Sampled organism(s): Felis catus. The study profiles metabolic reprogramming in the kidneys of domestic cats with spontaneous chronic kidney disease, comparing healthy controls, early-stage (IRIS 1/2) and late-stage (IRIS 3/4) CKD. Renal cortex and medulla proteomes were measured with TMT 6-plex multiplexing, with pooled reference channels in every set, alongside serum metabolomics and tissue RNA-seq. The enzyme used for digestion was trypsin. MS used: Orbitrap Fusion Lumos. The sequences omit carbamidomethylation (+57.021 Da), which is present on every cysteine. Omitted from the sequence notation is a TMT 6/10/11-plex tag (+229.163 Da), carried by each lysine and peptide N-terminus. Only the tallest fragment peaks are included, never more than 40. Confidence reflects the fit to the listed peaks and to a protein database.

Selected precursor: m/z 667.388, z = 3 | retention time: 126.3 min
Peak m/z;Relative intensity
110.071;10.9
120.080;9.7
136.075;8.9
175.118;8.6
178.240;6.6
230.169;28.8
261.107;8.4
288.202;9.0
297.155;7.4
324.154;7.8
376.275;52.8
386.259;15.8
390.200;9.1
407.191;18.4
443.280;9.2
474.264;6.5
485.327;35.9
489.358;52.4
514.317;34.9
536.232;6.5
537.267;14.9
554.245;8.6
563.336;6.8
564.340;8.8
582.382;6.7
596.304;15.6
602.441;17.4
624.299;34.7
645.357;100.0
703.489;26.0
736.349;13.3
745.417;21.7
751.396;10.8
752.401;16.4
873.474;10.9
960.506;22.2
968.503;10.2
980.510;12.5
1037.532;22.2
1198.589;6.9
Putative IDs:
1) NVAMPPETEVTLIK - near certain
Modifications: only the fixed ones
Elemental formula: C84[13C]8H156N18[15N]2O26S
Calculated mass: 1999.1429 Da
Share of listed intensity explained: 48%
Protein: Microtubule-associated protein (MAP4, A0ABI8AQJ9)
Order not shown by the fragments: N1-V2, P5-E7, T8-E9
Assignments:
b4: 645.357
y1: 376.275
y2: 489.358
b3: 514.317
whole tag: 230.169
y4: 703.489
y3: 602.441
b7: 968.503
b2: 443.280
int PPETE: 554.245
int PPE: 324.154
b9: 1198.589